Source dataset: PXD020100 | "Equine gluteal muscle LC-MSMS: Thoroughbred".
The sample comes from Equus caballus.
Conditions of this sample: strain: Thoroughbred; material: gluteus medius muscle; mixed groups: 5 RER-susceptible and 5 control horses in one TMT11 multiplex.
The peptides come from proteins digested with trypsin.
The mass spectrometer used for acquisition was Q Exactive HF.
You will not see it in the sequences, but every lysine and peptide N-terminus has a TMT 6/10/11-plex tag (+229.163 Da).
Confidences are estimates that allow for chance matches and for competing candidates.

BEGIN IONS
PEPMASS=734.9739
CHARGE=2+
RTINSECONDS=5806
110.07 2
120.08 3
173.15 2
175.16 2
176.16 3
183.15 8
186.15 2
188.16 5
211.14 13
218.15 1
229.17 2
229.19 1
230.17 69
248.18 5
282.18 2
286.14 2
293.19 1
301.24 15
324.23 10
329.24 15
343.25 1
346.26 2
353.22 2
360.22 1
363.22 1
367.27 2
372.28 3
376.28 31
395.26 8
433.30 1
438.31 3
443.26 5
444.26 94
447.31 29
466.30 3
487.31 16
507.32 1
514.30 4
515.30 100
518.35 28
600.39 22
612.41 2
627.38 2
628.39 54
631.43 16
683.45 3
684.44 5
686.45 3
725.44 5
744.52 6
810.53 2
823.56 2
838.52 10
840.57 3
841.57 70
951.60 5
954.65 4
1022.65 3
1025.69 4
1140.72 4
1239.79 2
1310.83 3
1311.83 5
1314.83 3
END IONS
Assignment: VDAIPLLAAK
Confidence: 0.99
Formula: C63[13C]8H123N13[15N]2O17 | Theoretical neutral mass: 1467.9430 Da | Explained intensity: 88% | Cleavages seen: 9 of 9 | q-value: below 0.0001 | Protein match: Nebulin (NEB, F6U1P4) | Protein's organism: Equus caballus | Order taken from the database: none
Labelled peaks: 183.15 [internal-IP-CO] | 211.14 [internal-IP] | 230.17 [tag ion] | 282.18 [internal-AIP] | 301.24 [a1] | 324.23 [internal-IPL] | 329.24 [b1] | 376.28 [y1] | 395.26 [internal-AIPL] | 444.26 [b2] | 447.31 [y2] | 466.30 [internal-PLLAA] | 487.31 [a3] | 515.30 [b3] | 518.35 [y3] | 600.39 [a4] | 628.39 [b4] | 631.43 [y4] | 725.44 [b5] | 744.52 [y5] | 810.53 [a6] | 838.52 [b6] | 841.57 [y6] | 951.60 [b7] | 954.65 [y7] | 1022.65 [b8] | 1025.69 [y8] | 1140.72 [y9]